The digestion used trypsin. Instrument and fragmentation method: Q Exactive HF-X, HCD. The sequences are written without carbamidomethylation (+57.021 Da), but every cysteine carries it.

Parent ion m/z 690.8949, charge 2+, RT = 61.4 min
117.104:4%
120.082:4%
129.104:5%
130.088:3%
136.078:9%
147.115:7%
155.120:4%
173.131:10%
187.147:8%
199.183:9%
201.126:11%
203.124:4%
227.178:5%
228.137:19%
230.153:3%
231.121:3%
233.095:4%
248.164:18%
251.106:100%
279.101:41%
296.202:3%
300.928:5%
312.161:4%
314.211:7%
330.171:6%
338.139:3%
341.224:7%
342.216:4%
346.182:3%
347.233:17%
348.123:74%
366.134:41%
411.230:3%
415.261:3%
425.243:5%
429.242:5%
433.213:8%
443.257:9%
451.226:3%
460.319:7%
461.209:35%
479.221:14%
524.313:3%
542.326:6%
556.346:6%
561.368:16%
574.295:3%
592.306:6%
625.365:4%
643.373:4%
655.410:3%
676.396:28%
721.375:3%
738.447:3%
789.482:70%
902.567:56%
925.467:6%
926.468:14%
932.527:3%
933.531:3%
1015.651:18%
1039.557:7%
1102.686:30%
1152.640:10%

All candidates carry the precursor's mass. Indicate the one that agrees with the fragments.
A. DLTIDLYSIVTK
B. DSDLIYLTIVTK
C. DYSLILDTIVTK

Select C (DYSLILDTIVTK). Matched b and y ions by option: 7 for A, 5 for B and 14 for C.

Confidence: 0.99
Identified fragments:
147.12 y1 +K
248.16 y2 +T
347.23 y3 +V
460.32 y4 +I
561.37 y5 +T
676.40 y6 +D
789.48 y7 +L
902.57 y8 +I
1015.65 y9 +L
1102.69 y10 +S
279.10 b2 +DY
366.13 b3 +S
479.22 b4 +L
592.31 b5 +I
129.10 y1-H2O
130.09 y1-NH3
230.15 y2-H2O
348.12 b3-H2O
461.21 b4-H2O
574.30 b5-H2O
251.11 a2
338.14 a3
451.23 a4
173.13 internal SL-CO
199.18 internal LI-CO
201.13 internal SL
227.18 internal LI
296.20 internal SLI-H2O
312.16 internal LDT-H2O
314.21 internal SLI
330.17 internal LDT
415.26 internal TIVT
429.24 internal DTIV
443.26 internal ILDT
136.08 imm(Y)